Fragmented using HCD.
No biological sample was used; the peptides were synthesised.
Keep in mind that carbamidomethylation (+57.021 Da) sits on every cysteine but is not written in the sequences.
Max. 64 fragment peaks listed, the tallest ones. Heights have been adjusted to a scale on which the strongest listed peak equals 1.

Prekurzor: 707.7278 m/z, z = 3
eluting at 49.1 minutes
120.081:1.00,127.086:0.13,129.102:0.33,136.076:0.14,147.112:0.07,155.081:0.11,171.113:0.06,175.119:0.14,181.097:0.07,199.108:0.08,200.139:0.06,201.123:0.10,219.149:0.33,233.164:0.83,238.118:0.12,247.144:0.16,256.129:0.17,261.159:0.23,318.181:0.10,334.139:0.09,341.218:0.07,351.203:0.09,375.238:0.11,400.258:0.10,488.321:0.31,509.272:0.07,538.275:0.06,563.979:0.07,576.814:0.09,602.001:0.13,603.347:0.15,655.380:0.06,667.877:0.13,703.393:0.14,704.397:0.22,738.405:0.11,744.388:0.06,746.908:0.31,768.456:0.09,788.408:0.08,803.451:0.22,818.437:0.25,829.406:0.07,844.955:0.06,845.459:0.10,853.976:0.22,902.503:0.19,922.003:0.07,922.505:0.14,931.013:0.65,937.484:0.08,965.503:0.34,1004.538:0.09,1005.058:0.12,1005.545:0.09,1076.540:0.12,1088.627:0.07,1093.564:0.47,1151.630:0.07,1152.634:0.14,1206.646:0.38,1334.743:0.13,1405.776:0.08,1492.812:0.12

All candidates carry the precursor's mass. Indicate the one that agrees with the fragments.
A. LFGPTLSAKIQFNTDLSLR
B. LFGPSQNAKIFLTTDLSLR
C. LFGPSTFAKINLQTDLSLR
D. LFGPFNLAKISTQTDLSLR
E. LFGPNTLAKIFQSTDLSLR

It is A, LFGPTLSAKIQFNTDLSLR.

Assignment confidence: 99%
Peaks accounted for: imm F at 120.081 | GP-CO internal at 127.086 | GP internal at 155.081 | PT-CO internal at 171.113 | y1 at 175.119 | PT-H2O internal at 181.097 | PT internal at 199.108 | AK internal at 200.139 | LS internal at 201.123 | a2 at 233.164 | GPT-H2O internal at 238.118 | GPT internal at 256.129 | b2 at 261.159 | b3 at 318.181 | y3 at 375.238 | LSAK internal at 400.258 | y4 at 488.321 | y9-H2O++ at 538.275 | y16+++ at 602.001 | y5 at 603.347 | y11++ at 667.877 | y12++ at 703.393 | y6 at 704.397 | y13++ at 746.908 | y14++ at 803.451 | y7 at 818.437 | y15-NH3++ at 845.459 | y15++ at 853.976 | y16++ at 902.503 | y17-H2O++ at 922.003 | y17-NH3++ at 922.505 | y17++ at 931.013 | y8 at 965.503 | y18++ at 1004.538 | y9-NH3 at 1076.540 | y9 at 1093.564 | y10 at 1206.646 | y11 at 1334.743 | y12 at 1405.776 | y13 at 1492.812